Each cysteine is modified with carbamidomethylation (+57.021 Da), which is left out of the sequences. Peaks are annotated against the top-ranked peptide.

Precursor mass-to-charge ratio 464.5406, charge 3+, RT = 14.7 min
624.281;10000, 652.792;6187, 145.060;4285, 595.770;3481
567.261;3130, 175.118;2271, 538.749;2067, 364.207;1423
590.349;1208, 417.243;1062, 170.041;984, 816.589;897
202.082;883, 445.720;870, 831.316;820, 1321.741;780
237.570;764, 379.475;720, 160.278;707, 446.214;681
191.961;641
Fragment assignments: y1 = 175.118; y3 = 417.243; y7^2 = 445.720; y9^2 = 538.749; y10^2 = 567.261; y11^2 = 595.770; y12^2 = 624.281; y13^2 = 652.792; b2 = 145.060; b3 = 202.082
Sequence: SGGGGGESRDDIER (high)
PTMs: none
Formula: C52H86N20O25
Cleavages seen: 8 of 13
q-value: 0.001
Protein's organism: Nitrososphaera viennensis
Observed mass: 1390.600 Da
Stretches of unproven order: G6-E7, S8-D11, I12-E13

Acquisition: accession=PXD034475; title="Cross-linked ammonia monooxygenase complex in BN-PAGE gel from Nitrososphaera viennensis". The biological source of the sample is Nitrososphaera viennensis EN76. Membranes from ultracentrifugation, DDM extraction, BN-PAGE; AMO band cut and cross-linked in-gel with DSSO, trypsin digestion; nano-LC (UltiMate 3000 RSLC) on Q Exactive HF-X, with or without FAIMS at CV -40/-55/-70 V. Sample details: strain: EN76; material: membrane protein complex (ammonia monooxygenase band); treatment: DSSO cross-linking; medium: freshwater medium with ammonium chloride and pyruvate, continuous culture; extract: DDM membrane extract, BN-PAGE band 7. Peptides were produced with trypsin as the protease. Fragmentation was carried out by HCD.